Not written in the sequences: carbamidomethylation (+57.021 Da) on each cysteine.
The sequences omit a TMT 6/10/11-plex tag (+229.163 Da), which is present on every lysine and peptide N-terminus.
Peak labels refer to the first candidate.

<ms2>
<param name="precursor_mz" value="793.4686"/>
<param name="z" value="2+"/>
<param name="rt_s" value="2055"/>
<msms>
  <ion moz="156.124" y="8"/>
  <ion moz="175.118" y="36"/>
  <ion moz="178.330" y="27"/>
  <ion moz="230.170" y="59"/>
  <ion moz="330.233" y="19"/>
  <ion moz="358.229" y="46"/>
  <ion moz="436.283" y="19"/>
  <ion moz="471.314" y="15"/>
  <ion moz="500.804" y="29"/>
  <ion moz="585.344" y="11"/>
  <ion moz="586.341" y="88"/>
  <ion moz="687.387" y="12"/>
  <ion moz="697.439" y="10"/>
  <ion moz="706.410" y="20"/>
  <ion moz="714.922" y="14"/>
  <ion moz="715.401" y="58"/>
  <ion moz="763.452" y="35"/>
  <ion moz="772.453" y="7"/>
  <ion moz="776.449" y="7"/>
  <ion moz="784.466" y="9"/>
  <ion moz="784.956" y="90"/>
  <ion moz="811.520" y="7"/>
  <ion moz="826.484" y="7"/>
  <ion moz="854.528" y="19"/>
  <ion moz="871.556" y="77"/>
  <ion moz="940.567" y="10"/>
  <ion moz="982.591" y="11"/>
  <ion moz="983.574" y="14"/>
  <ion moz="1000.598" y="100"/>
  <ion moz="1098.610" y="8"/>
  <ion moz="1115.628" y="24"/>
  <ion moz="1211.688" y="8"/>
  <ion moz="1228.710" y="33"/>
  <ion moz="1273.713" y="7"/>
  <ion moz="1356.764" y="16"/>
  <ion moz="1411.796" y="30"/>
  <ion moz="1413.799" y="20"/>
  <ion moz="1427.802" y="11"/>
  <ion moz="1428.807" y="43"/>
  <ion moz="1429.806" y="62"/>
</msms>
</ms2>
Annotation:
175.118 → y1 +R
871.556 → y5
436.283 → y5^2
1000.598 → y6 +E
500.804 → y6^2
1115.628 → y7 +D
1228.710 → y8 +L
358.229 → b1 +Q
471.314 → b2 +L
586.341 → b3 +D
585.344 → b6^2 +EPK
706.410 → b8^2 +LE
854.528 → y5-17
982.591 → y6-18
983.574 → y6-17
1098.610 → y7-17
1211.688 → y8-17
330.233 → a1
784.466 → precursor-18^2
784.956 → precursor-17^2
230.170 → tag ion
Best hit: QLDEPKLER
Reliability: 99%
Competing matches: none close
Modifications: only the fixed ones; Molecular formula: C64[13C]8H122N16[15N]2O21; Precursor error: -0.9 ppm; Explained intensity: 65%; Bonds covered: 6 of 8; From protein: Eukaryotic translation initiation factor 4B (EIF4B, P23588); Location: 390-398; Protein's organism: Homo sapiens; Neutral mass: 1584.923 Da; Residues whose order the peaks leave open: P5-K6, L7-E8

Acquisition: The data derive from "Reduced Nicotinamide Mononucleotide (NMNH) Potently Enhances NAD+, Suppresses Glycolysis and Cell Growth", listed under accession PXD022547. The sample was taken from Homo sapiens. Sample details: material: cultured cells. Digest: trypsin. Instrument: Orbitrap Fusion Lumos (fragmentation by HCD).